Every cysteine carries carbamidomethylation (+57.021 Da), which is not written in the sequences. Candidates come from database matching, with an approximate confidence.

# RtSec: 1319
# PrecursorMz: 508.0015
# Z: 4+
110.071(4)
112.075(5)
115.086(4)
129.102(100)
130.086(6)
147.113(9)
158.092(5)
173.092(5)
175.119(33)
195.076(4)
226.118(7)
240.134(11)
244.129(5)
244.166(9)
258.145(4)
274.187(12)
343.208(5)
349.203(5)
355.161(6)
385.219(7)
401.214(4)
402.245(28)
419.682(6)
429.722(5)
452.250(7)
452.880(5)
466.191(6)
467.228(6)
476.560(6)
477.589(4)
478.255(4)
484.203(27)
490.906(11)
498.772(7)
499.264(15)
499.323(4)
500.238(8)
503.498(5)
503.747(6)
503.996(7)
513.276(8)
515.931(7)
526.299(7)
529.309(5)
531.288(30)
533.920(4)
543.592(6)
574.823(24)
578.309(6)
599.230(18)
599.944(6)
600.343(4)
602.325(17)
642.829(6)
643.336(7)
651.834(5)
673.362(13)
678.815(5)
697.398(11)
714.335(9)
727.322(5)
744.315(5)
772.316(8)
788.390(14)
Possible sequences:
1) [Gln->pyro-Glu]-QEKDDKEEKKDAAEQVR - 99%
Monoisotopic mass: 2027.9760 Da | Mass error: +0.5 ppm | Bond coverage: 10 of 16 | Taxon: Homo sapiens | Order taken from the database: Q1-D4, E7-K10
Assignments:
158.092 y1-NH3
175.119 y1
240.134 int(EK-H2O)
244.129 int(KD)
258.145 int(EK)
274.187 y2
355.161 b6-H2O++
385.219 y3-NH3
402.245 y3
419.682 b7-H2O++
452.880 b11+++
466.191 b4-H2O
476.560 b12+++
477.589 y12+++
484.203 b4
500.238 b13+++
503.498 precursor-H2O++++
503.747 precursor-NH3++++
503.996 precursor-NH3++++ iso1
513.276 y4-H2O
515.931 y13+++
531.288 y4
578.309 y10-H2O++
599.230 b5
602.325 y5
642.829 y11-H2O++
643.336 y11-H2O++ iso1
651.834 y11++
673.362 y6
678.815 b11++
714.335 b12++
727.322 b6
788.390 y7

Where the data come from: Sample from Homo sapiens. Sample conditions: clinical group: histologically normal; time: adult; material: frontal cortex; extract: basic reversed-phase peptide fractionation; method: basic reversed-phase fractionation, LTQ Orbitrap Elite; fraction: 01. The proteins underwent trypsin digestion. Precursors were fragmented using HCD.